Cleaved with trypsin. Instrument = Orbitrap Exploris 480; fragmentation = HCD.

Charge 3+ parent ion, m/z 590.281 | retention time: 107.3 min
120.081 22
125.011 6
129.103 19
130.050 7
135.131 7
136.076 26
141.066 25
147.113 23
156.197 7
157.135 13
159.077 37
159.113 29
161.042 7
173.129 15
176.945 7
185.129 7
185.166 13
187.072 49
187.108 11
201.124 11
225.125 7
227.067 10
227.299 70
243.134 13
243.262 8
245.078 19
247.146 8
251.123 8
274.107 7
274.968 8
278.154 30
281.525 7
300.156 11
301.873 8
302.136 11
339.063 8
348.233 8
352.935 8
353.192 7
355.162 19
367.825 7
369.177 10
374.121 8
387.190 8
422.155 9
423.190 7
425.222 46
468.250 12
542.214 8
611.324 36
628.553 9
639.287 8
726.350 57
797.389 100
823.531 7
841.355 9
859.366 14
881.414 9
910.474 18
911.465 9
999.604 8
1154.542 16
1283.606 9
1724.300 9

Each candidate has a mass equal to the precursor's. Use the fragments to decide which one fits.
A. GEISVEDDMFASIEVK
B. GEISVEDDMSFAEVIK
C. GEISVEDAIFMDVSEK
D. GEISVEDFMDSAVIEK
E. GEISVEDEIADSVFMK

Answer E: GEISVEDEIADSVFMK. The number of matched b and y ions is 6 for A, 6 for B, 6 for C, 6 for D and 12 for E.

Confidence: high
Peak assignments: 120.08 [imm(F)], 129.10 [y1-H2O], 147.11 [y1], 157.14 [internal-IA-CO], 159.08 [a2], 159.11 [internal-SV-CO], 173.13 [internal-IS-CO], 185.13 [internal-IA], 187.07 [b2], 187.11 [internal-SV], 201.12 [internal-IS], 225.13 [internal-EI-H2O], 227.07 [internal-ED-H2O], 243.13 [internal-EI], 245.08 [internal-ED], 247.15 [internal-VF], 274.11 [internal-ADS], 278.15 [y2], 300.16 [b3], 302.14 [internal-DSV], 355.16 [y6-NH3++], 369.18 [b4-H2O], 374.12 [internal-EDE], 387.19 [b4], 425.22 [y3], 468.25 [b5-H2O], 611.32 [y5], 726.35 [y6], 797.39 [y7], 841.36 [b8-H2O], 859.37 [b8], 910.47 [y8], 1154.54 [y10]